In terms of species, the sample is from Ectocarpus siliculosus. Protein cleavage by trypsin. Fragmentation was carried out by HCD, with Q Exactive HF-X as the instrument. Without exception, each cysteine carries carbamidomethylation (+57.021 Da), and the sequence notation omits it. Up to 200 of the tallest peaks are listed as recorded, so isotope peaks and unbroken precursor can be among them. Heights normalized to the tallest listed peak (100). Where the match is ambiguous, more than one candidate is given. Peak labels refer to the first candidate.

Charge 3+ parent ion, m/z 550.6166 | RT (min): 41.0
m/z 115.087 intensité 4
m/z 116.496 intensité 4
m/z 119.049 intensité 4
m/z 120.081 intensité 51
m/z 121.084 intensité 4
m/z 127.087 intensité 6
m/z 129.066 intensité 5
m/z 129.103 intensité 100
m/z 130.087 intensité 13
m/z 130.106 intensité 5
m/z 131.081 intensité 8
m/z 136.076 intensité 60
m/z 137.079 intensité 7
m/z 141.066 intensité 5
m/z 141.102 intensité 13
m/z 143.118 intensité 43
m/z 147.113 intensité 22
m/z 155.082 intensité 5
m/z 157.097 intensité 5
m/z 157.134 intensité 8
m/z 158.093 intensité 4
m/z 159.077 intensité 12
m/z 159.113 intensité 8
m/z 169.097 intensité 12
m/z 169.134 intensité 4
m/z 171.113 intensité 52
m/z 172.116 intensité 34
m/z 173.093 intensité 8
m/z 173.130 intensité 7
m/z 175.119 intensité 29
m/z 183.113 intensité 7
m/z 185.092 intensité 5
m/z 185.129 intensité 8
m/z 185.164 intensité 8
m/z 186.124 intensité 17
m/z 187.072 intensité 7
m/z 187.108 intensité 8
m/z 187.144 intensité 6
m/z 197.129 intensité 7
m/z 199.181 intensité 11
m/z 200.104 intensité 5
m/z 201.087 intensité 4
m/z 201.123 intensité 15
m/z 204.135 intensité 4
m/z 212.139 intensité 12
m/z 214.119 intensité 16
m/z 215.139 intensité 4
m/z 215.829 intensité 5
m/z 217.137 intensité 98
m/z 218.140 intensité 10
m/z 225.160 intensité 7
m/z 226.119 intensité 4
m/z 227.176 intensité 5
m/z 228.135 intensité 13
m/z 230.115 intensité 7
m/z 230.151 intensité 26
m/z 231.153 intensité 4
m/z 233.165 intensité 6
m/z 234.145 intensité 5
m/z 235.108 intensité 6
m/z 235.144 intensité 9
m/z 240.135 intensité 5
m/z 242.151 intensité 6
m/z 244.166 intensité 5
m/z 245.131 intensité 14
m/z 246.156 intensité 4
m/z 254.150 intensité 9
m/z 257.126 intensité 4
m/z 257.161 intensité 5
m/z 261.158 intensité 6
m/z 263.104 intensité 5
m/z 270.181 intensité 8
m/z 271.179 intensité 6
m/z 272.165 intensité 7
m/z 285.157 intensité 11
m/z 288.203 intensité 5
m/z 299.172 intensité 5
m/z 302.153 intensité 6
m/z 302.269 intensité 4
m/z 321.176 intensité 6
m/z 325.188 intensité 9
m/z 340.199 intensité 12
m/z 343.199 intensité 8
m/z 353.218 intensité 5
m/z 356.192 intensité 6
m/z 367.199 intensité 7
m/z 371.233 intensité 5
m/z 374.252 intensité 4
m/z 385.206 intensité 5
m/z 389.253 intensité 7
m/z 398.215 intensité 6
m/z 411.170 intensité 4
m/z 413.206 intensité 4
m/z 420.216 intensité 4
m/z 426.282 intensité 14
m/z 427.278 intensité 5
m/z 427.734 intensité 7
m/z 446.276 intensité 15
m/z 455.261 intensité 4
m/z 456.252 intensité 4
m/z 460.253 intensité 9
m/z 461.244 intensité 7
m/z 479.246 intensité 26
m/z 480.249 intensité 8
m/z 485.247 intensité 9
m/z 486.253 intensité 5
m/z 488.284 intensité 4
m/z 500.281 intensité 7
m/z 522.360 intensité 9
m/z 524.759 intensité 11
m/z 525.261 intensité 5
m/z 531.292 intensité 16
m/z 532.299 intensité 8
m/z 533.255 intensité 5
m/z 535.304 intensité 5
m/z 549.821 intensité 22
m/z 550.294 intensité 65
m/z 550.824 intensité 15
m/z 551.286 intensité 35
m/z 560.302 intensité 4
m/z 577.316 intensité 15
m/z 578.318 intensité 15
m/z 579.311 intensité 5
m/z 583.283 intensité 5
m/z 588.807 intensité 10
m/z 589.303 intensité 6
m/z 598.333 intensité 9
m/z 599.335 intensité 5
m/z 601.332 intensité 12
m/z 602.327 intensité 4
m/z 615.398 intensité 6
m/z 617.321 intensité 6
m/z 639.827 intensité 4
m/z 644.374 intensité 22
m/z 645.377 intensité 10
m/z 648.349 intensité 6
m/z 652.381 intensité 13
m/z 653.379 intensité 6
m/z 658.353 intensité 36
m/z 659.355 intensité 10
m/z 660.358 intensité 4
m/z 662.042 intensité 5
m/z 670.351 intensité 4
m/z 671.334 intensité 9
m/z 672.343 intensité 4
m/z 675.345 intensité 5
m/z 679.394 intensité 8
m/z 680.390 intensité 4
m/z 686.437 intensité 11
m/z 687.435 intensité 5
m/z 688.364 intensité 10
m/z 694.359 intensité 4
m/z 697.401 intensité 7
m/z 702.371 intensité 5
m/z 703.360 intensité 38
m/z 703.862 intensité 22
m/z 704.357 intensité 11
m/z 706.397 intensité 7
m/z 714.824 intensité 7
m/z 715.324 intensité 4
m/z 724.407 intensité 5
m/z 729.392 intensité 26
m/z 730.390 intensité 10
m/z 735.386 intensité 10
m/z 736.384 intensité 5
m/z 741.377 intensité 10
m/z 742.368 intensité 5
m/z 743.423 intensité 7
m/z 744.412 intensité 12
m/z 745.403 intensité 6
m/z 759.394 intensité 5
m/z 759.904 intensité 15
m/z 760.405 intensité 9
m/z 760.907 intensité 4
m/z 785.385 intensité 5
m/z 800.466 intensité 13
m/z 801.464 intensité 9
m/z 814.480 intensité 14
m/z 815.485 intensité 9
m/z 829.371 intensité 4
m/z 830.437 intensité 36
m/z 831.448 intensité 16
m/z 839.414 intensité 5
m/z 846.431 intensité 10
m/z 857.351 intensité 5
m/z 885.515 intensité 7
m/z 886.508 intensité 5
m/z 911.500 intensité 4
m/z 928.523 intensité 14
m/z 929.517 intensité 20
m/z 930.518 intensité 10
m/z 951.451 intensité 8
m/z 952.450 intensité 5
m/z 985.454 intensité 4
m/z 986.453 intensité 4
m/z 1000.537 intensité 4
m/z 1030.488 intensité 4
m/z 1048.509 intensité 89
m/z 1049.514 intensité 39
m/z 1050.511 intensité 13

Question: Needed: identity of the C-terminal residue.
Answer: The residue is arginine (R).

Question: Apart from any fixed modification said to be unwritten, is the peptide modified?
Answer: No, nothing to report.

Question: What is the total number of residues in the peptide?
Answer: 16 residues long.

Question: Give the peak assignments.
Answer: 175.119 y1 +R; 288.203 y2 +I; 389.253 y3 +T; 446.276 y4 +G; 577.316 y5 +M; 648.349 y6 +A; 735.386 y7 +S; 951.451 y9 +SE; 1048.509 y10 +P; 524.759 y10++; 588.807 y11++ +K; 703.360 y14++ +GAT; 759.904 y15++ +L; 245.131 b2 +ML; 302.153 b3 +G; 602.327 b6 +ATK; 158.093 y1-NH3; 271.179 y2-NH3; 186.124 y3-H2O++; 1030.488 y10-H2O; 694.359 y14-H2O++; 385.206 b8-NH3++; 985.454 b10-NH3; 217.137 a2; 230.115 int(GAT); 242.151 int(LGA); 343.199 int(LGAT); 218.140 a2 isotope; 525.261 y10++ isotope; 703.862 y14++ isotope; 704.357 y14++ 2nd isotope; 736.384 y7 isotope; 760.405 y15++ isotope; 760.907 y15++ 2nd isotope; 952.450 y9 isotope; 986.453 b10-NH3 isotope; 1049.514 y10 isotope; 1050.511 y10 2nd isotope

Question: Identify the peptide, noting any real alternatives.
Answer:
1. MLGATKPSESAMGTIR (confidence 0.99)

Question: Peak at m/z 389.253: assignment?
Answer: The peak at m/z 389.253 is assigned to y3, which represents the last 3 residues (TIR), charge 1+.

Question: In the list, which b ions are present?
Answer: b2, b3 and b6.

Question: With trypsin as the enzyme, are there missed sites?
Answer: There are none.

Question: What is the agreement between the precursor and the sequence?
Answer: Compared with the calculated m/z (550.6165), the error amounts to +0.2 ppm.